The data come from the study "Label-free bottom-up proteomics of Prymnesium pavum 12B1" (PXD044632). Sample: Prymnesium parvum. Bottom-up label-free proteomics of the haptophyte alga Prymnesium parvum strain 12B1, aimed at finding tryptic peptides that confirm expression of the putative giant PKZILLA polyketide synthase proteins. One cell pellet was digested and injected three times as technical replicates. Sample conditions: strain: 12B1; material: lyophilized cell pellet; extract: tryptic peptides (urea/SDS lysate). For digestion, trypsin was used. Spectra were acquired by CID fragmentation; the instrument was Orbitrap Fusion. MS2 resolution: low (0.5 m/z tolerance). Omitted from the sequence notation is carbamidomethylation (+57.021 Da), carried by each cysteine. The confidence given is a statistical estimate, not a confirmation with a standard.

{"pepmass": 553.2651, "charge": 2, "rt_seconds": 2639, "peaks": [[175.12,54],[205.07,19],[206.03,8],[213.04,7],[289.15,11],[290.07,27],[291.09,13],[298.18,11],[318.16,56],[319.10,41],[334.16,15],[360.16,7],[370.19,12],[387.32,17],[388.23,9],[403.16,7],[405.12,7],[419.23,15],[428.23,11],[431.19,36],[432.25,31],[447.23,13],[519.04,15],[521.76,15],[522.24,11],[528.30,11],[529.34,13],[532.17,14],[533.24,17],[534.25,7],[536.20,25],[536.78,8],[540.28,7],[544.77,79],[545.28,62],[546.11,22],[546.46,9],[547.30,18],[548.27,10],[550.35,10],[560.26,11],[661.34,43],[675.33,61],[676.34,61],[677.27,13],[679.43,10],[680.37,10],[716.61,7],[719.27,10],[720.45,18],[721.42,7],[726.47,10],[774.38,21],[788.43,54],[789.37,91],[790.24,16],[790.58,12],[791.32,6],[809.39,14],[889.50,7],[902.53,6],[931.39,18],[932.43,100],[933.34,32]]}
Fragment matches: 175.12 [y1]; 289.15 [y2]; 360.16 [y3]; 675.33 [y6]; 788.43 [y7]; 205.07 [b2]; 318.16 [b3]; 560.26 [b5]; 931.39 [b9]; 528.30 [y5-18]; 290.07 [a3]; 403.16 [a4]; 431.19 [b4 or y4]
Interpretation: M[Oxidation]GLIEDAANR (prob. 0.99)
Elemental formula: C44H76N14O17S | Calculated monoisotopic mass: 1104.5234 Da | Mass error: -7.0 ppm | Intensity explained: 26% | Bonds covered: 7 of 9 | From protein: Histidine kinase/HSP90-like ATPase domain-containing protein (AB1Y20_016656, A0AB34ICA3) | Location: 502-511 | Organism: Prymnesium parvum